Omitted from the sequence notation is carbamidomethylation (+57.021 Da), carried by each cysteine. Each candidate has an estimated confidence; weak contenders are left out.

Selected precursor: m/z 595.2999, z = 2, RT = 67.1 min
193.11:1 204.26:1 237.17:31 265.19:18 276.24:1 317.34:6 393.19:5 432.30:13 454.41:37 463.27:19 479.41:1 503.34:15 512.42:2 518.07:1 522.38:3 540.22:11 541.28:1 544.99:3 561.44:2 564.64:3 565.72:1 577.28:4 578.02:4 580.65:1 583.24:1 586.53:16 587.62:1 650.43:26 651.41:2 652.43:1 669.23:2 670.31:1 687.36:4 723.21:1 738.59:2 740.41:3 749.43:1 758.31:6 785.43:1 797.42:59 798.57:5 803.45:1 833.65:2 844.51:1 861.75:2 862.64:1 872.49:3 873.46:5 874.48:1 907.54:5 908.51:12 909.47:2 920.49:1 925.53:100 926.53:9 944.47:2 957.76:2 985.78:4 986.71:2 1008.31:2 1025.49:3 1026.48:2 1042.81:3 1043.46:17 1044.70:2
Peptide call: TYQFFADAVK [confident]
Elemental formula: C57H80N12O16; Precursor error: +3.1 ppm; Explained intensity: 88%; Backbone bonds with an ion: 9 of 9
Interpreted peaks: [(237.17, "a2"), (265.19, "b2"), (317.34, "y3"), (393.19, "b3"), (432.30, "y4"), (454.41, "y8-H2O^2+"), (463.27, "y8^2+"), (503.34, "y5"), (522.38, "b4-H2O"), (540.22, "b4"), (541.28, "b4 M+1"), (544.99, "y9^2+"), (586.53, "precursor-H2O^2+"), (650.43, "y6"), (651.41, "y6 M+1"), (669.23, "b5-H2O"), (687.36, "b5"), (740.41, "b6-H2O"), (758.31, "b6"), (797.42, "y7"), (798.57, "y7 M+1"), (873.46, "b7"), (874.48, "b7 M+1"), (907.54, "y8-H2O"), (908.51, "y8-NH3"), (909.47, "y8-NH3 M+1"), (925.53, "y8"), (926.53, "y8 M+1"), (944.47, "b8"), (1025.49, "b9-H2O"), (1043.46, "b9")]

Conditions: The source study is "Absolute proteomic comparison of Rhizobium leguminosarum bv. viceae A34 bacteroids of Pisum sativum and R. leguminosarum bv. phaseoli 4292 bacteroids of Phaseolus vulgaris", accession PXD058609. Digest: trypsin. Instrument: LTQ Orbitrap (fragmentation by CID). Expect fragment mass errors of up to 0.5 m/z.